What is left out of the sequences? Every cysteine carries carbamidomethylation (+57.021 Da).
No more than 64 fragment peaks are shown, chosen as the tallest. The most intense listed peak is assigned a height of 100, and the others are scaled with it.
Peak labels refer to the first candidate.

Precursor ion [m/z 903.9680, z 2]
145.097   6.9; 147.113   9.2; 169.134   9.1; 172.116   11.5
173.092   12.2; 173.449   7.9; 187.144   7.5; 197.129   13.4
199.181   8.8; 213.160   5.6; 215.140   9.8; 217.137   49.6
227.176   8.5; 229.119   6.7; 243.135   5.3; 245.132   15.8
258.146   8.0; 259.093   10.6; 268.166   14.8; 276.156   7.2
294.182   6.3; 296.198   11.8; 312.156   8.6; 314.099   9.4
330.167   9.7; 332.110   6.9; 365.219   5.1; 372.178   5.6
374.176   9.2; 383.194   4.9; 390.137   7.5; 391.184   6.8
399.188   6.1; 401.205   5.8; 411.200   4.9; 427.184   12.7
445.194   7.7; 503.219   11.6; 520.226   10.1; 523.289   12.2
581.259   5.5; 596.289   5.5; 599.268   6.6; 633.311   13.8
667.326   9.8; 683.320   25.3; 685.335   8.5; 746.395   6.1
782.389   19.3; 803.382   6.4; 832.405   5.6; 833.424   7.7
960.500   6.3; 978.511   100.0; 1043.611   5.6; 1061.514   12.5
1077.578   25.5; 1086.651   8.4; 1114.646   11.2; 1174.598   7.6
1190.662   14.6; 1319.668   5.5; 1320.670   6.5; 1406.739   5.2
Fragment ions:
y1	147.11
y2	294.18
y3	365.22
y5	523.29
y6	683.32
y7	782.39
y9	978.51
y10	1077.58
y11	1190.66
y13	1406.74
b2	173.09
b4	401.21
y9-H2O	960.50
b3-H2O	268.17
b4-H2O	383.19
b6-H2O	599.27
a2	145.10
int. VPV	296.20
int. TID-H2O	312.16
int. DN[Deamidated]T-H2O	314.10
int. TID	330.17
int. DN[Deamidated]T	332.11
int. TIDN[Deamidated]	445.19
First choice: ATIDN[Deamidated]TIVPVVCGTAFK - 98%
Elemental formula: C80H131N19O26S
Theoretical neutral mass: 1805.9233 Da
Precursor mass error: -1.0 ppm
Intensity explained: 46%
Cleavages seen: 11 of 16
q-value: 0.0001
Organism: Fusobacterium nucleatum
Measured neutral mass: 1805.921 Da

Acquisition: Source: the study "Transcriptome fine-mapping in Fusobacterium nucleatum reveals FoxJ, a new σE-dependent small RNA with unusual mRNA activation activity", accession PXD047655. Sample source (organism): Fusobacterium nucleatum subsp. nucleatum ATCC 23726. Recorded for this sample: strain: ATCC 23726; material: cells; genome: NZ_CP028109.1. The proteins underwent trypsin digestion. The instrument in this experiment was Orbitrap Fusion; ions were fragmented by HCD.